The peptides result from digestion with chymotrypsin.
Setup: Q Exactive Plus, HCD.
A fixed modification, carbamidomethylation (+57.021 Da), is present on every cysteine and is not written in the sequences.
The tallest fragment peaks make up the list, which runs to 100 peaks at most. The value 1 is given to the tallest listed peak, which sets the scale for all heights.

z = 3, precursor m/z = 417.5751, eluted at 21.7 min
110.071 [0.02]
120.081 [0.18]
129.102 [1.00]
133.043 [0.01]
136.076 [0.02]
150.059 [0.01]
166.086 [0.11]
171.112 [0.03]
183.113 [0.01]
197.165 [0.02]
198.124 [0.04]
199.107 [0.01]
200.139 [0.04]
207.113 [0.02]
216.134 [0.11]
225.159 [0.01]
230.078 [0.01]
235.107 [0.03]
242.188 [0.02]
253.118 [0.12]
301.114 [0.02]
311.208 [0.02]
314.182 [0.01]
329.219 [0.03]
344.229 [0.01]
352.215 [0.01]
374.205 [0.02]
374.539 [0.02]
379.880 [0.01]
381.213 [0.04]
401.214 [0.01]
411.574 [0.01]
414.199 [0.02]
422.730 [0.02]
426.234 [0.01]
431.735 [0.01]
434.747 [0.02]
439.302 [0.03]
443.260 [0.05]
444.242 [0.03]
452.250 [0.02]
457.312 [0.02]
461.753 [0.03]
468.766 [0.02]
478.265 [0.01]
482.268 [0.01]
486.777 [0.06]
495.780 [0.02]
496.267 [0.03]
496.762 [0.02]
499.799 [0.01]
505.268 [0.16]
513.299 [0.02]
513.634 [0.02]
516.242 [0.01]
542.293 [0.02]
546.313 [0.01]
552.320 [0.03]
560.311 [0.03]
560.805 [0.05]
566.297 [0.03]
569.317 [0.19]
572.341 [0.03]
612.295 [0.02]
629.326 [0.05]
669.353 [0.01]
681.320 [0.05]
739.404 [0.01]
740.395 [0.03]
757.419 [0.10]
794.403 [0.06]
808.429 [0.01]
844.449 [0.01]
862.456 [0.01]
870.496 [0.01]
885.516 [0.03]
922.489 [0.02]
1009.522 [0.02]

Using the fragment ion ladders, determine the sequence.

Since the precursor at m/z 417.5751 has charge 3+, its neutral mass is 1249.703 Da.

Series: y; read from: C-terminus; start: water plus a proton (19.018):
y1 166.086: +147.068 = F
y2 253.118: +87.032 = S
y3 381.213: +128.095 = K
y4 452.250: +71.037 = A
y5 566.297: +114.047 = N
y6 681.320: +115.023 = D
y7 794.403: +113.083 = L/I
y9 1009.522: +215.119 = a gap that fits K + S (order open)
From the end of the y ladder to the whole peptide (MH+): 241.19 = a gap that fits K + L/I (order open)

Beginning at a proton (1.007), read the b ions from the N-terminus:
b2 242.188: +241.181 = a gap that fits K + L/I (order open)
b3 329.219: +87.031 = S
b4 457.312: +128.093 = K
b 870.496: +413.184 = unidentified residues
The last b ion falls 362.20 short of MH+ minus water, which corresponds to unidentified residues

These singly charged ions give only part of the sequence: {241.181}SKLDNAKSF. Mass does not tell L from I, so L stands for either.

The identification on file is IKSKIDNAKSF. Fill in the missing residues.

241.181 = IK (calculated 241.179)
The peptide's calculated mass is 1249.703 Da.

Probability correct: 99%
Annotated peaks: y(1) (166.09); y(2) (253.12); y(3) (381.21); y(4) (452.25); y(5) (566.30); y(6) (681.32); y(7) (794.40); y(8)^2 (461.75); y(9) (1009.52); y(9)^2 (505.27); y(10)^2 (569.32); y(10)^3 (379.88); b(2) (242.19); b(3) (329.22); b(4) (457.31); b(8) (870.50); b(9)^2 (499.80); y(2)-18 (235.11); y(9)-18^2 (496.27); y(10)-18^2 (560.31); y(10)-17^2 (560.81); b(2)-17 (225.16); b(3)-18 (311.21); b(4)-18 (439.30); parent-18^3 (411.57); DNA internal (301.11); NAK internal (314.18); KSK internal (344.23); NAKS internal (401.21); IDNA internal (414.20); SKID internal (444.24); immonium F (120.08)